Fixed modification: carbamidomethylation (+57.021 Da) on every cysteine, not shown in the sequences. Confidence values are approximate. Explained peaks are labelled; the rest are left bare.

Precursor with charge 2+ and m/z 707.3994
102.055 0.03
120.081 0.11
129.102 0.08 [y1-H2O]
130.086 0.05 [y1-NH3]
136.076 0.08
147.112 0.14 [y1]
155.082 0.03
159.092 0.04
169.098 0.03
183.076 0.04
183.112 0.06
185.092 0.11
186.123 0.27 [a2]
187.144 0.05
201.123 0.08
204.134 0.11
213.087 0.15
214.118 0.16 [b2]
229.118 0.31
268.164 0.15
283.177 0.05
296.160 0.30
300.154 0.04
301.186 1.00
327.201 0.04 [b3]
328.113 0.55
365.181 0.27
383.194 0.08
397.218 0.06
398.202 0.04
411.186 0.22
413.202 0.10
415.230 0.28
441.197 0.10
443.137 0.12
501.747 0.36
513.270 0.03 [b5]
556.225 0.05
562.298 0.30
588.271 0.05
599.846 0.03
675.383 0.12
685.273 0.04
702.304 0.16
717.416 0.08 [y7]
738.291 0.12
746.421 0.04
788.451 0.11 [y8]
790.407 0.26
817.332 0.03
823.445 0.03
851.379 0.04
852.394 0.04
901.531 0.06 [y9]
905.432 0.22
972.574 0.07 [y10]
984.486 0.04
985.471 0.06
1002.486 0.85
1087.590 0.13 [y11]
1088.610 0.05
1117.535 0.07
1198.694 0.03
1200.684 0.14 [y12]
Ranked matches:
1) NVIDALAATIDGIK 0.90
Formula: C62H108N16O21 | Monoisotopic mass: 1412.7875 Da | Share of listed intensity explained: 15% | Cleavages seen: 7 of 13 | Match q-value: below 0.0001 | Observed mass: 1412.784 Da

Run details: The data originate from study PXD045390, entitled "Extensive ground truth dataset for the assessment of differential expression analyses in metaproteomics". The digestion used trypsin. Note that the data were acquired on Orbitrap Exploris 480 with HCD fragmentation.